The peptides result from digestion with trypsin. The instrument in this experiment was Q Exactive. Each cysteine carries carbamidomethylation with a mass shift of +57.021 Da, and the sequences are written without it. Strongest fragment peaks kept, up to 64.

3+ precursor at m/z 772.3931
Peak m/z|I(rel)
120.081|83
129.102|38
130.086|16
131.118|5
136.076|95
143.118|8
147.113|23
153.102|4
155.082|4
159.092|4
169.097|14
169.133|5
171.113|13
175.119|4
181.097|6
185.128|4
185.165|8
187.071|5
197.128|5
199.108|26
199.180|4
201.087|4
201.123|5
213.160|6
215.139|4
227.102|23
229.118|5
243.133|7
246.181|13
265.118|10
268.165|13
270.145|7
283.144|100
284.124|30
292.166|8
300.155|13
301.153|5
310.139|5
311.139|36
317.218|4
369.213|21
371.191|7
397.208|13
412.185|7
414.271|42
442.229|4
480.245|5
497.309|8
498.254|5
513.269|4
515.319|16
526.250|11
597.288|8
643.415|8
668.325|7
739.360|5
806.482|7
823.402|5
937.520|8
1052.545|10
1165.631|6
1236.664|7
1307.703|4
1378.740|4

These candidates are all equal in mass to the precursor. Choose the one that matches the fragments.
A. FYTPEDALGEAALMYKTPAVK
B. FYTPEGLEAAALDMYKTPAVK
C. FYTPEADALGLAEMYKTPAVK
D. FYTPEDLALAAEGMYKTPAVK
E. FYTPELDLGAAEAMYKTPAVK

B, peptide FYTPEGLEAAALDMYKTPAVK.

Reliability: high
Fragment assignments:
283.144	a(2)
136.076	Y immonium
120.081	F immonium
414.271	y(4)
129.102	y(1)-H2O
311.139	b(2)
284.124	int(PEG)
199.108	int(TP)
147.113	y(1)
227.102	int(PE)
369.213	int(TPAV)
130.086	y(1)-NH3
515.319	y(5)
169.097	int(PA)
171.113	int(GL)
300.155	int(EGL)
397.208	int(PEGL)
246.181	y(2)
268.165	int(PAV)
526.250	int(PEGLE)
265.118	int(YT)
1052.545	y(9)
143.118	int(GL-CO)
597.288	int(PEGLEA)
643.415	y(6)
497.309	y(5)-H2O
292.166	int(YK)
937.520	y(8)
243.133	int(LE)
371.191	int(GLEA)
412.185	b(3)
806.482	y(7)
270.145	int(TPA)
1236.664	y(11)
181.097	int(TP-H2O)
1165.631	y(10)
201.123	int(LD-CO)
229.118	int(LD)
187.071	int(EG)
317.218	y(3)
1307.703	y(12)
185.128	int(AL)
215.139	int(LE-CO)
1378.740	y(13)
201.087	int(EA)